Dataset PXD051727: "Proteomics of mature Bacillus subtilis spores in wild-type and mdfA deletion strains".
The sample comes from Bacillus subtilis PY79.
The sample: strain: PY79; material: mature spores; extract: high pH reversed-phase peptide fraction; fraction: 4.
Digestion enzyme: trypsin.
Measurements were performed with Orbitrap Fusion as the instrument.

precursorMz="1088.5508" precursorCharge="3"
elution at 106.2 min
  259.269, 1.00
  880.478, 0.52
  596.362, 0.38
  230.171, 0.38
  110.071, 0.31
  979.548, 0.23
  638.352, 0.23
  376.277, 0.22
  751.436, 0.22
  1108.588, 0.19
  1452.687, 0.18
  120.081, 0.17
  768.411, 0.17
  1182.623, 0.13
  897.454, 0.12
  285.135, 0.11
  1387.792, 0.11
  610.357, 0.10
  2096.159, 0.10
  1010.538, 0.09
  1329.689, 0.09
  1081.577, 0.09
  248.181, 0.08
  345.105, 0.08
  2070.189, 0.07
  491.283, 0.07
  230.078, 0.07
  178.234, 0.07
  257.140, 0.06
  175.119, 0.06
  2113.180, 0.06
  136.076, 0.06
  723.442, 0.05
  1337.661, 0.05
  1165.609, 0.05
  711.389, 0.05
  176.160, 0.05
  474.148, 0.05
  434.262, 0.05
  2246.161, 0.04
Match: [TMT6plex]-GFGFIEVEGGDDVFVHFTAIEGDGYK[TMT6plex] [99%]
Modified residues: a TMT 6/10/11-plex tag on the N-terminus and a TMT 6/10/11-plex tag on K26
Calculated monoisotopic mass: 3262.6228 Da
Mass error: +2.4 ppm
Matched intensity: 73%
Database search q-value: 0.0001
Protein match: Cold shock protein CspD (cspD, P51777)
Species: Bacillus subtilis
Observed mass: 3262.631 Da
Residues the ladder does not order: G1-F2, G10-D11, V13-H16, G24-Y25
Identified fragments:
110.071	H immonium
120.081	F immonium
136.076	Y immonium
230.078	GGD internal
230.171	tag ion
257.140	HF-CO internal
285.135	HF internal
345.105	GGDD internal
376.277	y1
434.262	b2
491.283	b3
596.362	y3
610.357	a4
638.352	b4
711.389	y4
723.442	a5
751.436	b5
768.411	y5
880.478	b6
897.454	y6
979.548	b7
1010.538	y7
1081.577	y8
1108.588	b8
1165.609	b9
1182.623	y9
1329.689	y10
1337.661	b11
1452.687	b12